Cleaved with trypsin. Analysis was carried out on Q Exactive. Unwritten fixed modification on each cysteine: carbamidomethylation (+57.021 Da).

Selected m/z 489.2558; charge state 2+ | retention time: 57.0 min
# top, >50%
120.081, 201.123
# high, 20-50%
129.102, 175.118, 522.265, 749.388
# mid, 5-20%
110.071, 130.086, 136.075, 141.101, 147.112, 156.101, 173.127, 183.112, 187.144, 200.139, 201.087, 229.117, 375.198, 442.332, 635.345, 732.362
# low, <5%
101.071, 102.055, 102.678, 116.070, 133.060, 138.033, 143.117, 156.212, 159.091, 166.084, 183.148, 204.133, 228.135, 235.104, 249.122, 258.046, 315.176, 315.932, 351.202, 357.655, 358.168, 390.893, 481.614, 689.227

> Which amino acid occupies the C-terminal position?
Arginine, written R.

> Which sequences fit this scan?
DINLFAER (prob. 99%)

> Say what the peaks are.
* 175.118 = y1
* 375.198 = y3
* 522.265 = y4
* 635.345 = y5
* 749.388 = y6
* 229.117 = b2
* 358.168 = y3-NH3
* 732.362 = y6-NH3
* 201.123 = a2
* 200.139 = int(IN-CO)
* 201.087 = int(AE)
* 228.135 = int(IN)
* 102.055 = imm(E)
* 120.081 = imm(F)

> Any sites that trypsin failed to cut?
There are none.

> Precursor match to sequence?
The error is -0.8 ppm relative to the theoretical m/z of 489.2562.

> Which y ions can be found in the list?
y1, y3, y4, y5 and y6.